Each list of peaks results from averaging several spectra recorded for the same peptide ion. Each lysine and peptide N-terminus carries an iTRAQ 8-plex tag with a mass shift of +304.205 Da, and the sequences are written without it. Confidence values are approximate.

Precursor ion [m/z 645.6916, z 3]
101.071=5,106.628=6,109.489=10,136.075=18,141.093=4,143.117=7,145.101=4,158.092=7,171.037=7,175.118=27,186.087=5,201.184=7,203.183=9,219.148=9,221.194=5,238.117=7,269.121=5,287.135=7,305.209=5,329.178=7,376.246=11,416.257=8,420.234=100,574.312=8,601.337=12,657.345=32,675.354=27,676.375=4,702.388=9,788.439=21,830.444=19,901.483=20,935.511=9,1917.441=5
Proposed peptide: DPGTIFVAGATGQAGIR
Confidence in the match: near certain, 99%
Mods: only the fixed ones | Elemental formula: C78[13C]7H139N24[15N]O26 | Calculated mass: 1934.0528 Da | Protein's organism: Arabidopsis thaliana
What each peak is: 101.071: imm(Q), 158.092: y(1)-17, 175.118: y(1), 186.087: internal-GQ, 269.121: internal-TGQ-18, 287.135: internal-TGQ, 305.209: intact tag, 416.257: y(4), 420.234: b(1), 574.312: b(3), 601.337: y(6), 657.345: b(4)-18, 675.354: b(4), 702.388: y(7), 788.439: b(5), 830.444: y(9), 901.483: y(10), 935.511: b(6)

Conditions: The analysed material came from Arabidopsis thaliana. Fragmentation by HCD.